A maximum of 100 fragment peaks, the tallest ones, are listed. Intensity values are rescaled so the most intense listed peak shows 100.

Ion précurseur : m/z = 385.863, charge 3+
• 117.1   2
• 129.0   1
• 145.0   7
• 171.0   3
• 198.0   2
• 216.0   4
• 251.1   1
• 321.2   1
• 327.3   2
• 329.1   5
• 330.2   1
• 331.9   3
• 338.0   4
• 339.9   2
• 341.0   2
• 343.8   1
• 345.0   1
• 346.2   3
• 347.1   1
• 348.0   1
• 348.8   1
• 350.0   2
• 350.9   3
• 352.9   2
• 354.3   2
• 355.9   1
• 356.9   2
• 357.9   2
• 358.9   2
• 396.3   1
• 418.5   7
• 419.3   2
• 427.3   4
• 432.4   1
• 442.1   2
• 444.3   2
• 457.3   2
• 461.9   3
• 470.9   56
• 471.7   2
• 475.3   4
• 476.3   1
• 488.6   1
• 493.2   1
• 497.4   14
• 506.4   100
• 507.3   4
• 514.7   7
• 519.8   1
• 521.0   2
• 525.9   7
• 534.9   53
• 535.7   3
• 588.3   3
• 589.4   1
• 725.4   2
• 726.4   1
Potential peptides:
1) SGASQHLEAGAK	confident
Elemental formula: C47H78N16O18
Calculated mass: 1154.5680 Da
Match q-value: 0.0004
Protein match: Glyceraldehyde-3-phosphate dehydrogenase (gap, Q602B4)
Protein positions: 109-120
Organism: Mesomycoplasma hyopneumoniae
Order taken from the database: A9-K12
Marked peaks:
b2 145.0
b3-H2O 198.0
b3 216.0
y4 346.2
y8++ 427.3
y9++ 470.9
y5 475.3
y5 iso1 476.3
y10-H2O++ 497.4
y10++ 506.4
y11++ 534.9
y6 588.3
y6 iso1 589.4
y7 725.4
y7 iso1 726.4

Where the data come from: Species listed for the study: Mesomycoplasma hyopneumoniae 232 and Mycoplasma feriruminatoris. Recorded for this sample: strain: 232; material: cells; medium: Hayflick medium without glucose with 0.5% sodium pyruvate; time: 48 h growth. Digestion protease: trypsin. Data were collected with CID fragmentation on LTQ Orbitrap Velos. Fragment tolerance: 0.5 m/z.